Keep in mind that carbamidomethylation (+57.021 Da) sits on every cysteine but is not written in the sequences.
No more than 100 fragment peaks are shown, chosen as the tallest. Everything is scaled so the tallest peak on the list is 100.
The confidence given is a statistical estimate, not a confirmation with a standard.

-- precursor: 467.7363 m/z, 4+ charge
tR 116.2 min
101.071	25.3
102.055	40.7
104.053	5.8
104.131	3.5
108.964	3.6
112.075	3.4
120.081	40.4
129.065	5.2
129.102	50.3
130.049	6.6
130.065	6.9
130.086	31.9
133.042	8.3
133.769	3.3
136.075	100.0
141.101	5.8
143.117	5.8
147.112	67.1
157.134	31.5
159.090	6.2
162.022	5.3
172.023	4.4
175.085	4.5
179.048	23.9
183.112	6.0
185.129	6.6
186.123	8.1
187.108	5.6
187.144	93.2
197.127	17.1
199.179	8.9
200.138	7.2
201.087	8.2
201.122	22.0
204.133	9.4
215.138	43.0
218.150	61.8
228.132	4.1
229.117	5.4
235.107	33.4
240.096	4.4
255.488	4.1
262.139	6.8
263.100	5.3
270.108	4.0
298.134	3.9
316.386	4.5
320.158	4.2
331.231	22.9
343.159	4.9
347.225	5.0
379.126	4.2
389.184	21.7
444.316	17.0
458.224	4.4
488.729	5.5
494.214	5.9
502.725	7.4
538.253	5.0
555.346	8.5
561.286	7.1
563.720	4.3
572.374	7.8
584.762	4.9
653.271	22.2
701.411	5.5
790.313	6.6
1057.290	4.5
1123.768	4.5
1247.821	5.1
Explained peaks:
- imm(Y), 136.075
- a(2)+, 187.144
- y(1)+, 147.112
- y(2)+, 218.150
- y(1)-H2O+, 129.102
- b(2)+, 215.138
- imm(E), 102.055
- y(1)-NH3+, 130.086
- IA-CO internal, 157.134
- imm(Q), 101.071
- y(3)+, 331.231
- y(2)-NH3+, 201.122
- b(2)-H2O+, 197.127
- y(4)+, 444.316
- y(5)-NH3+, 555.346
- y(5)+, 572.374
- b(8)++, 502.725
- y(2)-H2O+, 200.138
- IA internal, 185.129
- b(8)-NH3++, 494.214
- imm(M), 104.053
- y(6)+, 701.411
- LND internal, 343.159
- LN internal, 228.132
Ranking:
1. TLNDM(+15.99)RQEYEQLIAK (prob. 0.99)
Mods: oxidation on M5; Calculated monoisotopic mass: 1866.9146 Da; Error: +0.8 ppm; Share of listed intensity explained: 65%; Bonds covered: 8 of 14; Protein's organism: Homo sapiens; Order not fixed by the main ion series: T1-L2, N3-E8

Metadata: Derived from Homo sapiens. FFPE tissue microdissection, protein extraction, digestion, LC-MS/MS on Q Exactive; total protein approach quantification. Sample conditions: material: colorectal tissue, microdissected cells (FFPE); clinical group: normal mucosa. The enzyme used for digestion was trypsin. Method used for fragmentation: HCD.